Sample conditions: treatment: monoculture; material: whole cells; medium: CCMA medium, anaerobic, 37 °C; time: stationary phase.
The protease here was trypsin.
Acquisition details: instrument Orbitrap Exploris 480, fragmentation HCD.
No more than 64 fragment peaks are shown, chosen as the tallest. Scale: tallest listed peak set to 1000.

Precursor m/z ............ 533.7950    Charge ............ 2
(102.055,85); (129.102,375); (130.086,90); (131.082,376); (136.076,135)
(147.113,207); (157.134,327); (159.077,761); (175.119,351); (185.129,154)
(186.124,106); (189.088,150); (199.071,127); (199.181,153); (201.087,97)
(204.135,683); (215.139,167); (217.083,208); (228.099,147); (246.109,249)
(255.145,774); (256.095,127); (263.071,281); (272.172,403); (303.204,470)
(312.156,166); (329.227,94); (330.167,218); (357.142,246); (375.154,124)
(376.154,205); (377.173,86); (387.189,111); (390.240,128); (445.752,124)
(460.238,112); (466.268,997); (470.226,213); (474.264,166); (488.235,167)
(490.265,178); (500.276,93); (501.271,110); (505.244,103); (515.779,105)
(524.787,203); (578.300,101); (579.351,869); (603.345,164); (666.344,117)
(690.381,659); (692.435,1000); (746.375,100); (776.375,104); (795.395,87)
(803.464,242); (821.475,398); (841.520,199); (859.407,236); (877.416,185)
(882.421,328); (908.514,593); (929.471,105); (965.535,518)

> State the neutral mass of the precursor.
Evaluating 2 × (m/z − 1.00728) gives 1065.575 Da.

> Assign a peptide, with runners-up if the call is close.
1. TGSELIYVGK, 0.99

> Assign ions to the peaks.
102.055 = Imm-E | 129.102 = y1-H2O | 130.086 = y1-NH3 | 131.082 = a2 | 136.076 = Imm-Y | 147.113 = y1 | 159.077 = b2 | 186.124 = y2-H2O | 189.088 = int(SE-CO) | 199.071 = int(SE-H2O) | 204.135 = y2 | 217.083 = int(SE) | 228.099 = b3-H2O | 246.109 = b3 | 303.204 = y3 | 312.156 = int(SEL-H2O) | 330.167 = int(SEL) | 357.142 = b4-H2O | 375.154 = b4 | 387.189 = int(GSEL) | 390.240 = int(LIY) | 445.752 = y8-H2O(2+) | 460.238 = a5 | 466.268 = y4 | 470.226 = b5-H2O | 474.264 = y9-H2O(2+) | 488.235 = b5 | 524.787 = p-H2O(2+) | 579.351 = y5 | 692.435 = y6 | 746.375 = b7-H2O | 803.464 = y7-H2O | 821.475 = y7 | 908.514 = y8 | 965.535 = y9

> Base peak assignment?
That peak, m/z 692.435, is y6: the last 6 residues (LIYVGK), charge 1+.